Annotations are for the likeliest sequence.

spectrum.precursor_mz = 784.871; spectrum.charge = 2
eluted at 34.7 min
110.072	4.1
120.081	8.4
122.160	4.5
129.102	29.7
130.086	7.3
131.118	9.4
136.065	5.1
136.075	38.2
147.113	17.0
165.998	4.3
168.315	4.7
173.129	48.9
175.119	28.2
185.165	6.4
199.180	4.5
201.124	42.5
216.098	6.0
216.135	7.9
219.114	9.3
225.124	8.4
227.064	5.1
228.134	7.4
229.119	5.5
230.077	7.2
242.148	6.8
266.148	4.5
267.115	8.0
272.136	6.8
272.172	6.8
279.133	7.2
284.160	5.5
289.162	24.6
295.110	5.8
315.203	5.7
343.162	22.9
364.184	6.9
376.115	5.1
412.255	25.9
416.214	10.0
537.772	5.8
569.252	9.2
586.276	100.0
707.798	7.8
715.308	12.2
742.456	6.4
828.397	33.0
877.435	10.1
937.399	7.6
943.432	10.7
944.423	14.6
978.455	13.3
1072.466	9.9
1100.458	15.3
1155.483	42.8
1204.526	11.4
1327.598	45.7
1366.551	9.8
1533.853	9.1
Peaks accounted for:
* 175.119 = y1
* 289.162 = y2
* 937.399 = y7
* 1100.458 = y8
* 1327.598 = y11
* 242.148 = b2
* 272.136 = y2-NH3
* 225.124 = b2-NH3
* 228.134 = int(GGI)
* 120.081 = immonium F
* 136.075 = immonium Y
Ranking: {"LQGGIYQEEFDNR": "90%"}
Molecular formula: C68H101N19O24
Calculated monoisotopic mass: 1567.7267 Da
Bonds covered: 5 of 12
Protein match: Splicing factor, arginine/serine-rich 15 (LOC409283, A0A7M7MGS9)
Protein's organism: Apis mellifera

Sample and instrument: The sample originates from Apis mellifera. The study asks why honey bees selected for royal jelly production raise far more queens, focusing on sensory differences in nurse bees. Antennal proteomes of nurse bees from unselected Italian bees and royal jelly bees (3 colonies each) were compared by label-free quantification. Proteolysis: trypsin. Source instrument: Q Exactive.